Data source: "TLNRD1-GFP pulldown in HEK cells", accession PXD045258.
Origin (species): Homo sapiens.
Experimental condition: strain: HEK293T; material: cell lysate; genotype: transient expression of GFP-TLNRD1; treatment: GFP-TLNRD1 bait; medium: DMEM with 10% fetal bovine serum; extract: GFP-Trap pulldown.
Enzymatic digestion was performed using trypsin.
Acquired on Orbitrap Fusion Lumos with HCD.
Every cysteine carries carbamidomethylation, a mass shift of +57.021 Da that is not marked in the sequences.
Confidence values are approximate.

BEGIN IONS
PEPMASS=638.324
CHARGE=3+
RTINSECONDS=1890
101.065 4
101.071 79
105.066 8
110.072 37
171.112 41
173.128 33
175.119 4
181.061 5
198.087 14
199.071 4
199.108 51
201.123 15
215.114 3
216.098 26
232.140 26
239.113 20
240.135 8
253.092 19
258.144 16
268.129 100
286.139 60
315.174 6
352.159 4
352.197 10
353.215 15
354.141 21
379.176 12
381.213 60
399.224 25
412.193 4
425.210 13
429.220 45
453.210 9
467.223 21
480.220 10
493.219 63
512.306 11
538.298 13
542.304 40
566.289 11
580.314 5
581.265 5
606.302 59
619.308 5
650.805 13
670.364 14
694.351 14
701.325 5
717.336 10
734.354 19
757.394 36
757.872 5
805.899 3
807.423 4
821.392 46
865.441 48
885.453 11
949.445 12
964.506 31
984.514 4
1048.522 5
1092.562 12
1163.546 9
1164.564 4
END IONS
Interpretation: [Formyl]-GLSILTHDVQSQLNM[Oxidation]GR 0.85
Protein match: Talin rod domain-containing protein 1 (TLNRD1, Q9H1K6) | Position in protein: 88-104 | Taxon: Homo sapiens | Observed mass: 1911.950 Da | Order not fixed by the main ion series: G1-L2
Peak assignments:
175.119 → y1 +R
232.140 → y2 +G
379.176 → y3 +M[Oxidation]
493.219 → y4 +N
606.302 → y5 +L
734.354 → y6 +Q
821.392 → y7 +S
949.445 → y8 +Q
1048.522 → y9 +V
1163.546 → y10 +D
650.805 → y11^2 +H
701.325 → y12^2 +T
757.872 → y13^2 +L
199.108 → b2 +[Formyl]-GL
286.139 → b3 +S
399.224 → b4 +I
512.306 → b5 +L
865.441 → b8 +THD
964.506 → b9 +V
1092.562 → b10 +Q
215.114 → y2-NH3
315.174 → y3-CH4SO
429.220 → y4-CH4SO
542.304 → y5-CH4SO
670.364 → y6-CH4SO
717.336 → y6-NH3
757.394 → y7-CH4SO
885.453 → y8-CH4SO
805.899 → y14-NH3^2
268.129 → b3-H2O
381.213 → b4-H2O
171.112 → a2
258.144 → a3
173.128 → int(LS-CO)
198.087 → int(QS-H2O)
201.123 → int(LS)
216.098 → int(QS)
239.113 → int(TH)
253.092 → int(HD)
352.159 → int(HDV)
352.197 → int(LTH)
354.141 → int(THD)
453.210 → int(THDV)
467.223 → int(LTHD)
480.220 → int(HDVQ)
101.071 → imm(Q)
110.072 → imm(H)